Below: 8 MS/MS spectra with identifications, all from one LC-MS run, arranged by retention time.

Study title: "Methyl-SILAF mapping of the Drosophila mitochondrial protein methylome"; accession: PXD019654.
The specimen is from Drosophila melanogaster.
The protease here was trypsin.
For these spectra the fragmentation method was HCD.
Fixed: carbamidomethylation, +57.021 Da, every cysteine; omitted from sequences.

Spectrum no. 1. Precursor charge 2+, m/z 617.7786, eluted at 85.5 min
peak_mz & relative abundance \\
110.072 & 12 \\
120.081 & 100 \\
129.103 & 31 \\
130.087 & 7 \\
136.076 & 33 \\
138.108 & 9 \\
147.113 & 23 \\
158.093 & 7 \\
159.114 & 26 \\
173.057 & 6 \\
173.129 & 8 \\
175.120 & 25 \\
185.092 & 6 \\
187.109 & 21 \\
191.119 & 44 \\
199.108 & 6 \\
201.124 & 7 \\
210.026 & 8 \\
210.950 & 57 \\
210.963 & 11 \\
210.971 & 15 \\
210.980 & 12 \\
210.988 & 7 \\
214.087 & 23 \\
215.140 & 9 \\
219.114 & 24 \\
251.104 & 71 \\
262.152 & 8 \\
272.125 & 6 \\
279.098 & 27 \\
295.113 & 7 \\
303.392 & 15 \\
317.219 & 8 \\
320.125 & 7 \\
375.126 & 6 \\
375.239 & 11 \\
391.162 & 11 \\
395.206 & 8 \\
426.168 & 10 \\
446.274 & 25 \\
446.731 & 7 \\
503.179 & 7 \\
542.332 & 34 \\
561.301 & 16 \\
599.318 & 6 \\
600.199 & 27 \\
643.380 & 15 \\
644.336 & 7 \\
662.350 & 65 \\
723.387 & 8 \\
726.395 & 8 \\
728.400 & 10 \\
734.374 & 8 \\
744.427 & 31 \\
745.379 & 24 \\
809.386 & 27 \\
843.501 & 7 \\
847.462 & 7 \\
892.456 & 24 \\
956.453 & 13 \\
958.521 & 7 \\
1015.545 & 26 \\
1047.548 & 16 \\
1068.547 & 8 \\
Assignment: DYFM[Oxidation]TDAISR (99%)
Labelled peaks:
ion	m/z
F immonium	120.081
Y immonium	136.076
y1-NH3	158.093
y1	175.120
a2	251.104
y2	262.152
b2	279.098
y3	375.239
b3	426.168
y4	446.274
y5	561.301
y6-H2O	644.336
y6	662.350
y7	809.386
y8-CH4SO	892.456
y8	956.453
Apparently also in the isolation window: AFGDVTTPQGLK [z=2] - y1 147.113, b2 219.114, y3 317.219, b4 391.162, y5 542.332, y6 643.380, y7 744.427, y8 843.501, y9 958.521, y10 1015.545

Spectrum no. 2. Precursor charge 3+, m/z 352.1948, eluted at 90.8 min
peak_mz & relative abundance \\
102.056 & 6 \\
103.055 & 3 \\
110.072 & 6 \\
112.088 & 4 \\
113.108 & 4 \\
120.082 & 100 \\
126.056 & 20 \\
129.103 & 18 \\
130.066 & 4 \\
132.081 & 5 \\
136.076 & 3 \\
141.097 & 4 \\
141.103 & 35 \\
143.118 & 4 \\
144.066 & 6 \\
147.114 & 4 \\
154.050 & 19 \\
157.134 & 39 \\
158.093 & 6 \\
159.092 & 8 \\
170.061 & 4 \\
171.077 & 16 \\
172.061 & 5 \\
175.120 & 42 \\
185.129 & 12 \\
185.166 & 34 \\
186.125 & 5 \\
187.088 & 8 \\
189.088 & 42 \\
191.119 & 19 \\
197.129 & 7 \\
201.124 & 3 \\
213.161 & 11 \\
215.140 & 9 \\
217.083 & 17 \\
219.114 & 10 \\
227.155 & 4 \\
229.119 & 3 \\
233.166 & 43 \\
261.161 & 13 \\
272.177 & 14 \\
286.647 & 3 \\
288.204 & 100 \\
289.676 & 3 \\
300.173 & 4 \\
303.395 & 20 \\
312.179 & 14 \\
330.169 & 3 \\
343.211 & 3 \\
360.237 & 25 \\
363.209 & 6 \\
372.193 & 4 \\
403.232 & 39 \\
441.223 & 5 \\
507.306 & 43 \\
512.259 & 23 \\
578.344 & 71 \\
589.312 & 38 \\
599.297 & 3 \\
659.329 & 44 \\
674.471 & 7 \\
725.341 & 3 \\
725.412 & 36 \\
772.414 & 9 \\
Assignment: SELFAFGKR (99%)
Labelled peaks:
ion	m/z
E immonium	102.056
R-NH3 immonium	112.088
F immonium	120.082
y1-NH3	158.093
y1	175.120
a2	189.088
b2	217.083
y5++	289.676
b3	330.169
y3-NH3	343.211
y3	360.237
y6++	363.209
y4	507.306
y5	578.344
y6	725.412
Apparently also in the isolation window: ALVIFAEHR [z=3] - b2 185.129, y2 312.179, y3 441.223, y4 512.259, y5 659.329, y6 772.414

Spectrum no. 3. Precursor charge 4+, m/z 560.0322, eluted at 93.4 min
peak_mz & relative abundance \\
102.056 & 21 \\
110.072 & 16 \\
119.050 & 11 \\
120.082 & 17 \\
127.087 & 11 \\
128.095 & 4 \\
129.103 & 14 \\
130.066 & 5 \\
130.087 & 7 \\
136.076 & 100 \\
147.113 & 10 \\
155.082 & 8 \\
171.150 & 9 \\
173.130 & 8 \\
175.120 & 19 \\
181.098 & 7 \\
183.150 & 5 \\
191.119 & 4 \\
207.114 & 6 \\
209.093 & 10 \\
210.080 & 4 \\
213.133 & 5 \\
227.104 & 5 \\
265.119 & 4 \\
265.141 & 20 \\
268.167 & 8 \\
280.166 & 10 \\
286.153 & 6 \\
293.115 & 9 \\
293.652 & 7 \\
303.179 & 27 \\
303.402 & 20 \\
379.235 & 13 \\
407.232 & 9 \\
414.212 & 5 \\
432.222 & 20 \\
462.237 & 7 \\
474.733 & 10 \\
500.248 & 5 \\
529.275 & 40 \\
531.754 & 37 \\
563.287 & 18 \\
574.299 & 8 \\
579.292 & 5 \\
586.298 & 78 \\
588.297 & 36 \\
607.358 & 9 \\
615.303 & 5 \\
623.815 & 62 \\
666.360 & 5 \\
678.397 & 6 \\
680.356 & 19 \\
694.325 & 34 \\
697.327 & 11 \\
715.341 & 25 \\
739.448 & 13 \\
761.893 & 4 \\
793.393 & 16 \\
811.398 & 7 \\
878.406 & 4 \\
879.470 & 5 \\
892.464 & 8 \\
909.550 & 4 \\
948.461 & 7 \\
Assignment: DDRIPVDHNLALYEGPEQR (99%)
Labelled peaks:
ion	m/z
E immonium	102.056
H immonium	110.072
int. GP-CO	127.087
Y immonium	136.076
int. GP	155.082
y1	175.120
int. PE-H2O	209.093
int. PE	227.104
int. YE-CO	265.119
y4++	265.141
y2-NH3	286.153
int. YE	293.115
y5++	293.652
y2	303.179
y3-H2O	414.212
y3	432.222
b8++	474.733
b4	500.248
y4	529.275
b9++	531.754
b5-H2O	579.292
y5	586.298
b10++	588.297
b11-NH3++	615.303
b11++	623.815
b12++	680.356
y6-H2O	697.327
y6	715.341
b13++	761.893
b7-H2O	793.393
b7	811.398
y7	878.406
b8	948.461

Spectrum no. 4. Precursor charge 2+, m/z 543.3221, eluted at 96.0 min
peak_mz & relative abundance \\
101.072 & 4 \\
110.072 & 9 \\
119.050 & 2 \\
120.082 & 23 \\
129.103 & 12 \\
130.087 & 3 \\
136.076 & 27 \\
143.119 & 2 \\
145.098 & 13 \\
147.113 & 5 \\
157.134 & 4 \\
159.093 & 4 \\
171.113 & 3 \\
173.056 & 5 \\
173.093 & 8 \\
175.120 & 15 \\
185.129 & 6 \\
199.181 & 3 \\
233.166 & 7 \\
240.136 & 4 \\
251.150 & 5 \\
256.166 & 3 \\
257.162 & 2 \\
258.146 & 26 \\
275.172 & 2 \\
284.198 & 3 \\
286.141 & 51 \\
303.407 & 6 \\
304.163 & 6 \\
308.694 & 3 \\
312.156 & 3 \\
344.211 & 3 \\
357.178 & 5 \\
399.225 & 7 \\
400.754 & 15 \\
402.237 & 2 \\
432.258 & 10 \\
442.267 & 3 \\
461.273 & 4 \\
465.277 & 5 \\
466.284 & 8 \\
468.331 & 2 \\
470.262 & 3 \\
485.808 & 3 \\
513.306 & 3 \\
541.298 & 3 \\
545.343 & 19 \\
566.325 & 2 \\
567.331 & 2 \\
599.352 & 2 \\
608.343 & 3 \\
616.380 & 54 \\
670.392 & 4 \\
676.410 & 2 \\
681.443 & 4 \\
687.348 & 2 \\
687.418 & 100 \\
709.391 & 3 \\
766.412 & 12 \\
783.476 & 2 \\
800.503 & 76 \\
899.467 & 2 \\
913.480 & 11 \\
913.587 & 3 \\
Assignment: DGILAALKER (99%)
Labelled peaks:
ion	m/z
int. GI-CO	143.119
int. LA-CO	157.134
int. GI	171.113
b2	173.056
y1	175.120
int. LA	185.129
int. LAA	256.166
a3	258.146
int. GIL	284.198
b3	286.141
y2	304.163
y5++	308.694
y6++	344.211
b4	399.225
y7++	400.754
y3	432.258
a5	442.267
b5	470.262
y9++	485.808
a6	513.306
b6	541.298
y4	545.343
y5-NH3	599.352
y5	616.380
y6-NH3	670.392
y6	687.418
y7-NH3	783.476
y7	800.503
y8	913.587

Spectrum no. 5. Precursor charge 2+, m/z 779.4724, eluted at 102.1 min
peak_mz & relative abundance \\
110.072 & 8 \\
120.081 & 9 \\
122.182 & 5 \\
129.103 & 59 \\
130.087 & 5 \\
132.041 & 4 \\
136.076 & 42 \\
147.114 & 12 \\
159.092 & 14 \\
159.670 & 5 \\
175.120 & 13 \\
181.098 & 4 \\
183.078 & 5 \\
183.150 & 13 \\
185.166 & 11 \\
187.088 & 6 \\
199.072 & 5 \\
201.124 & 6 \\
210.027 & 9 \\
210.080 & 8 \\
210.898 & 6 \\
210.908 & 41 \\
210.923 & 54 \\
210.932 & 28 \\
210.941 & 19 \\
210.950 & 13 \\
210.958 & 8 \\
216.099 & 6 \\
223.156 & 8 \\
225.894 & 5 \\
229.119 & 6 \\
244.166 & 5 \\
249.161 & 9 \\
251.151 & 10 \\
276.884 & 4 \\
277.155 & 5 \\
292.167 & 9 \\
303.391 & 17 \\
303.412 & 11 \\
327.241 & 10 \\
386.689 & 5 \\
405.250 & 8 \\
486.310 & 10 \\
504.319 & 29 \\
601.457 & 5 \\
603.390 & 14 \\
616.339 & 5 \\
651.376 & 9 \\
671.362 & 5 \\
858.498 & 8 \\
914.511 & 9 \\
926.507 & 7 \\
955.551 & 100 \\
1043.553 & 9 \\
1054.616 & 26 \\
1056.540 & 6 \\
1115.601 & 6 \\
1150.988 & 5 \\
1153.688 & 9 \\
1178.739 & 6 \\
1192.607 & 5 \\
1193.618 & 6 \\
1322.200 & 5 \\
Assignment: IYKVVPPILTETGK (90%)
Labelled peaks:
ion	m/z
y1-H2O	129.103
y1-NH3	130.087
Y immonium	136.076
y1	147.114
a2	249.161
b2	277.155
int. KVV	327.241
b3	405.250
b4-H2O	486.310
b4	504.319
b5	603.390
int. PPILTE	651.376
y8	858.498
y9	955.551
y10	1054.616
y11	1153.688

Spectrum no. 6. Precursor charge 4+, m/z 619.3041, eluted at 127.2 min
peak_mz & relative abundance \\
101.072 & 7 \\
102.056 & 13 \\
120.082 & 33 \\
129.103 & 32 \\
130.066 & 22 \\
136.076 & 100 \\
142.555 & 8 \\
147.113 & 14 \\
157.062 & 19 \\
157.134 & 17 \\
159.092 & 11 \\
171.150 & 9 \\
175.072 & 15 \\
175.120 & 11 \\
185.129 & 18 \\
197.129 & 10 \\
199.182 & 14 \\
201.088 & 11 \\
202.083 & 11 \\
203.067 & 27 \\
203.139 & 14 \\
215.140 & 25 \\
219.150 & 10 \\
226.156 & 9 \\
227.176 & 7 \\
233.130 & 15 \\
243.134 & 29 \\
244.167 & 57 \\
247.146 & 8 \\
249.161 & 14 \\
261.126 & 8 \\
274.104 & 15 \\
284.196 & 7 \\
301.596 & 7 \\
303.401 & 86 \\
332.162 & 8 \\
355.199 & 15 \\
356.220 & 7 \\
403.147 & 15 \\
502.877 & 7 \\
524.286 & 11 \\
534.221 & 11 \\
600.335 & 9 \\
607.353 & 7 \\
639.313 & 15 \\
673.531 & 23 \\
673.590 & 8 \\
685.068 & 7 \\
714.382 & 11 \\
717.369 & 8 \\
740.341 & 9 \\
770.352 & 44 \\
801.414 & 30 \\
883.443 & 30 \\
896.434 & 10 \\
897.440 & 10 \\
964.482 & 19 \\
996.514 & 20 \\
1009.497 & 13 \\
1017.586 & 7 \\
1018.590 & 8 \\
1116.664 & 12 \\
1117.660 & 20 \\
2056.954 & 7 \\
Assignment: SDAELGVSHLWTDVYSNNLEPK (90%)
Labelled peaks:
ion	m/z
E immonium	102.056
y1-H2O	129.103
Y immonium	136.076
y1	147.113
W immonium	159.092
a2	175.072
b2	203.067
y2-H2O	226.156
y2	244.167
b3	274.104
y3-H2O	355.199
b4	403.147
y5	600.335
y6	714.382
y7	801.414
y8	964.482
b10	1009.497

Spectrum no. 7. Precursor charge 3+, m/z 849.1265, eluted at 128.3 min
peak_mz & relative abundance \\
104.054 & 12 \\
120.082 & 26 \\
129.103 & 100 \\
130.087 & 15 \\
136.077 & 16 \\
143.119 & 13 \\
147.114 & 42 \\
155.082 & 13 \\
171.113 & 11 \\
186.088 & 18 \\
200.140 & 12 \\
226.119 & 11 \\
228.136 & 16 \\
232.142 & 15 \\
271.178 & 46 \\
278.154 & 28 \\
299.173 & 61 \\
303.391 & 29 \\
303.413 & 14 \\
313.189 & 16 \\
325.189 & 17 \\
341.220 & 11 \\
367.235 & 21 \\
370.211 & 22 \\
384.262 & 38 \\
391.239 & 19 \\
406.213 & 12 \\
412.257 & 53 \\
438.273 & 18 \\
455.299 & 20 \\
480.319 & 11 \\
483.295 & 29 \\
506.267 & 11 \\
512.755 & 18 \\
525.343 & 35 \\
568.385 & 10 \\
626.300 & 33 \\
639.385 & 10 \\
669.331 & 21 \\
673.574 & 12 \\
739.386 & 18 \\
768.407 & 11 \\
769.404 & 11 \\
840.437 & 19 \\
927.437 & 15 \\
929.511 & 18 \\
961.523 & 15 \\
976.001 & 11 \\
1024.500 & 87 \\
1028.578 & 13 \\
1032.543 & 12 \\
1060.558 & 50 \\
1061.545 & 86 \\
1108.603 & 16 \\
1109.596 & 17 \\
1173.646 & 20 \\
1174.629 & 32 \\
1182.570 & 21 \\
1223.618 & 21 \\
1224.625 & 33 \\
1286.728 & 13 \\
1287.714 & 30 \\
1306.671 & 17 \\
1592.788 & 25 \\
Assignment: AGGLLALTGAKPALEGTPGMIGYGMAK (90%)
Labelled peaks:
ion	m/z
M immonium	104.054
y1-H2O	129.103
y1-NH3	130.087
Y immonium	136.077
y1	147.114
b3	186.088
y2-H2O	200.140
int. GGL	228.136
a4	271.178
b4	299.173
int. GGLL	341.220
a5	384.262
y4	406.213
b5	412.257
a6	455.299
b6	483.295
y10++	512.755
y6	626.300
y7	739.386
y10	1024.500
y12	1182.570
y16	1592.788

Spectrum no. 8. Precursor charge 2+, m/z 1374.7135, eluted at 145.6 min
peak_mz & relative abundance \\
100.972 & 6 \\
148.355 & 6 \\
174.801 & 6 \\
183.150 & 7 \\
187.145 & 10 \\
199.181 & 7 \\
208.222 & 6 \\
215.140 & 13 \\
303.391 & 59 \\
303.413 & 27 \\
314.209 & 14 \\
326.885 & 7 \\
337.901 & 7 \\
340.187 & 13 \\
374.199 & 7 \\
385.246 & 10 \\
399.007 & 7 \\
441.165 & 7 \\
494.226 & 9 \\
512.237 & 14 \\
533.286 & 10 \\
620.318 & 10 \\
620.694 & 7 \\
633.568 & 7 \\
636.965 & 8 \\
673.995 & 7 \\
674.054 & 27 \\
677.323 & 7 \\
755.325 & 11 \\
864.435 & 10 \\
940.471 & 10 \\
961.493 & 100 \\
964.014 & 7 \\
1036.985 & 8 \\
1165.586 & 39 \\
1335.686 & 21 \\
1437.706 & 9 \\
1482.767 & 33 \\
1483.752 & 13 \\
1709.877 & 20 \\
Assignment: ILDSPLEGDVGAVFGLGFPPFSGGPFR (90%)
Labelled peaks:
ion	m/z
a2	199.181
a3	314.209
int. PLE	340.187
int. PLEGD	512.237
y5	533.286
y6	620.318
y8	864.435
b9	940.471
y9	961.493
y11	1165.586
y13	1335.686
y14	1482.767
y17	1709.877